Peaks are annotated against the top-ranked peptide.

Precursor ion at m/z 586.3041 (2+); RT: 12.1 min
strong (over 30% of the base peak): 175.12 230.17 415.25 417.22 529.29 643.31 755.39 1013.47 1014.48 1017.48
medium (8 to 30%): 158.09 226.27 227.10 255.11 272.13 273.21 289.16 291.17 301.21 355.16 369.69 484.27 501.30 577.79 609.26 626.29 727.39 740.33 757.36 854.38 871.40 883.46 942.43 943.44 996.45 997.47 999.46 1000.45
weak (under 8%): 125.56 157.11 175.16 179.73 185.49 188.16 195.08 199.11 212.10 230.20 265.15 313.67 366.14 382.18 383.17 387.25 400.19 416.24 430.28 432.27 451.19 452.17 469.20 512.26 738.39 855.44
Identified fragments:
y1 +R 175.12
y2 +N 289.16
y3 +Q 417.22
y5 +PE 643.31
y6 +N 757.36
y7 +N 871.40
b1 +[TMT6plex]-A 301.21
b2 +N 415.25
b3 +N 529.29
b5 +PE 755.39
b6 +Q 883.46
y1-H2O 157.11
y1-NH3 158.09
y2-NH3 272.13
y3-NH3 400.19
y5-NH3 626.29
y6-NH3 740.33
y7-NH3 854.38
b3-NH3 512.26
a1 273.21
a3 501.30
a5 727.39
parent-NH3++ 577.79
int PE-CO 199.11
int NP 212.10
int PE 227.10
int PEQ 355.16
int NPEQ 469.20
tag ion 230.17
Putative peptide: [TMT6plex]-ANNPEQNR (confidence 0.99)
Modifications: a TMT 6/10/11-plex tag on the N-terminus | Chemical formula: C44[13C]4H79N16[15N]O17 | Precursor error: -0.7 ppm | Matched intensity: 62% | Cleavages seen: 6 of 7 | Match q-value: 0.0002 | From protein: Staphylococcal nuclease domain-containing protein 1 (SND1, Q7KZF4) | Protein positions: 141-148 | Taxon: Homo sapiens | Residues whose order the peaks leave open: P4-E5

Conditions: Sample organism: Homo sapiens. Conditions of this sample: strain: SaOS-2; material: osteosarcoma cells; tmt mix: MST4 overexpression and empty vector control, three replicates each. Enzyme used for proteolysis: trypsin. Setup: Orbitrap Fusion, HCD.